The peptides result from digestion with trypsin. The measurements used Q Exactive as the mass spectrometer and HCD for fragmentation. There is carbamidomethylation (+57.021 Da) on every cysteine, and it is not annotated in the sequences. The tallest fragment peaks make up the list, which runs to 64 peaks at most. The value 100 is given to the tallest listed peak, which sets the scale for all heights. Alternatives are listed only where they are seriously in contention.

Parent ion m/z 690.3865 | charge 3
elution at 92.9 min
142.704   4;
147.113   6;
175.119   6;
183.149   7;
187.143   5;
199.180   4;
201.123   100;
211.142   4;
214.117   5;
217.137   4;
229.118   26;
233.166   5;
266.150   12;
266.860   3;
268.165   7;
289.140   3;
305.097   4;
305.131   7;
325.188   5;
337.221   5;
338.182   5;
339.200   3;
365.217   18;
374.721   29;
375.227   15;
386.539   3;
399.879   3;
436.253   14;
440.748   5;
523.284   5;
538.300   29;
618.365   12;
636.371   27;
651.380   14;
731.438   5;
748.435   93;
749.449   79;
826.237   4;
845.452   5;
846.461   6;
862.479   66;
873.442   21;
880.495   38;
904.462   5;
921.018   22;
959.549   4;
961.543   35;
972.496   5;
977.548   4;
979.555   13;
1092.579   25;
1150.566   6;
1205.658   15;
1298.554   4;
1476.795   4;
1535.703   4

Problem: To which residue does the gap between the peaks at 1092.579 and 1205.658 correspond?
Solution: The gap is 113.079, which matches leucine or isoleucine (L/I), residue mass 113.084.

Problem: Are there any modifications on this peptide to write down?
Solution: No modification to report.

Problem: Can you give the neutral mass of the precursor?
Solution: 2068.138 Da, where the mass equals 3 times (m/z − 1.00728).

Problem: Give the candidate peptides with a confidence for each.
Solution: DLPPAVASILMVNPLTVYR [99%]

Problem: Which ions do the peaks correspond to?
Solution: 175.119 [y1+], 183.149 [internal LP-CO], 201.123 [a2+], 211.142 [internal LP], 214.117 [internal VN], 229.118 [b2+], 266.150 [internal PPA], 268.165 [internal PAV], 325.188 [internal NPL], 338.182 [y2+], 339.200 [internal PAVA], 365.217 [internal PPAV], 374.721 [y6++], 436.253 [internal PPAVA], 523.284 [internal PPAVAS], 538.300 [y4+], 651.380 [y5+], 748.435 [y6+], 845.452 [y7-NH3+], 846.461 [b9-H2O+], 862.479 [y7+], 921.018 [y17++], 959.549 [b10-H2O+], 961.543 [y8+], 977.548 [b10+], 1092.579 [y9+], 1205.658 [y10+], 1476.795 [y13+]

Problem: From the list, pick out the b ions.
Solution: b2 and b10.

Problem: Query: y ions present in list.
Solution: y1, y2, y4, y5, y6, y7, y8, y9, y10, y13 and y17.

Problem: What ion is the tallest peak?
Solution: The ion a2+ accounts for m/z 201.123: the first 2 residues (DL), charge 1+, minus CO.